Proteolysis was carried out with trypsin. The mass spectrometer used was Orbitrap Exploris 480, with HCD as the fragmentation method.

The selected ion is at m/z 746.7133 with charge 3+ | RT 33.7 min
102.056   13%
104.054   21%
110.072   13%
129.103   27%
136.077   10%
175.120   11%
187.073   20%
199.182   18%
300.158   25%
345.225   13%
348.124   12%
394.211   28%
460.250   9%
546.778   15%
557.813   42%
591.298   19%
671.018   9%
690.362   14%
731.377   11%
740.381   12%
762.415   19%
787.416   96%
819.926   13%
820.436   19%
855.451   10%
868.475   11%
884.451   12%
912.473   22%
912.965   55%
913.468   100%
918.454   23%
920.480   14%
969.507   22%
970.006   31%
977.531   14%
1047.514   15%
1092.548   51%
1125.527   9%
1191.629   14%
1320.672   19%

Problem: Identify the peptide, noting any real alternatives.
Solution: ALHPQVVTMDVEMPVMDGLR, high

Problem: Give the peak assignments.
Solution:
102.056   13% immonium E
104.054   21% immonium M
110.072   13% immonium H
129.103   27% ?
136.077   10% ?
175.120   11% y1
187.073   20% ?
199.182   18% ?
300.158   25% ?
345.225   13% y3
348.124   12% int TMD
394.211   28% y7^2
460.250   9% y4
546.778   15% b10^2
557.813   42% ?
591.298   19% y5
671.018   9% ?
690.362   14% y6
731.377   11% ?
740.381   12% ?
762.415   19% ?
787.416   96% y7
819.926   13% ?
820.436   19% ?
855.451   10% ?
868.475   11% ?
884.451   12% ?
912.473   22% ?
912.965   55% ?
913.468   100% ?
918.454   23% y8
920.480   14% ?
969.507   22% ?
970.006   31% ?
977.531   14% b9
1047.514   15% y9
1092.548   51% b10
1125.527   9% ?
1191.629   14% b11
1320.672   19% b12

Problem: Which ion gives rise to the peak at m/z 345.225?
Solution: At m/z 345.225 the ion is y3, which denotes the last 3 residues (GLR), charge 1+.